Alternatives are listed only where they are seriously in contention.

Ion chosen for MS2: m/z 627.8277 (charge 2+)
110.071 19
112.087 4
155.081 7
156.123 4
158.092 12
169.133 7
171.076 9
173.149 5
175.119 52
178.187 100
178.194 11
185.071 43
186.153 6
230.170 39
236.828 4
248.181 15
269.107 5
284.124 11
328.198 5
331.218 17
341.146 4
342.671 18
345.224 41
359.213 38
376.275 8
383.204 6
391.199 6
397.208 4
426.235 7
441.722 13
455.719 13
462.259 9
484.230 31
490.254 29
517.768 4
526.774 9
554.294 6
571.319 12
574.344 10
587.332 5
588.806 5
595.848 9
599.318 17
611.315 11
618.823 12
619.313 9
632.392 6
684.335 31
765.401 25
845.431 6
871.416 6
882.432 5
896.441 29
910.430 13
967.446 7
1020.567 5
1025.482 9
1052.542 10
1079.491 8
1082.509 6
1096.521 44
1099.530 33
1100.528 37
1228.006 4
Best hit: [TMT6plex]-EMHGPEGLR, 99%
Mods: a TMT 6/10/11-plex tag on the N-terminus | Monoisotopic mass: 1253.6389 Da | Precursor error: +1.5 ppm | Explained intensity: 55% | Bonds covered: 7 of 8 | From protein: Alpha-2-macroglobulin (A2M, P01023) | Location: 696-704 | Species: Homo sapiens | Neutral mass: 1253.641 Da | Cleavage: one end was not made by the enzyme
Fragment matches: y1 = 175.119; y3 = 345.224; y5 = 571.319; y7 = 765.401; y7++ = 383.204; y8 = 896.441; b1 = 359.213; b2 = 490.254; b4 = 684.335; b4++ = 342.671; b5++ = 391.199; b6 = 910.430; b6++ = 455.719; b7 = 967.446; b7++ = 484.230; y1-NH3 = 158.092; y3-NH3 = 328.198; y5-NH3 = 554.294; y6-NH3 = 611.315; a1 = 331.218; a2 = 462.259; a3 = 599.318; a6 = 882.432; precursor-H2O++ = 618.823; precursor-NH3++ = 619.313; int GP = 155.081; int MH = 269.107; int GPE = 284.124; int GPEG = 341.146; int PEGL = 397.208; immonium H = 110.071; immonium R-NH3 = 112.087; whole tag = 230.170

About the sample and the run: Sample source (organism): Homo sapiens. The study examines how exposure to conventional glucose-based peritoneal dialysis fluid changes the proteome of peritoneal vascular endothelium. Omental arterioles were micro-dissected from biopsies of children on peritoneal dialysis and of age-matched controls with normal renal function, then compared by TMT multiplexed proteomics; a parallel in vitro endothelial cell model tested dialysis fluid with and without alanyl-glutamine. Proteins were proteolysed with trypsin. Fragmentation was carried out by HCD, with Q Exactive as the instrument.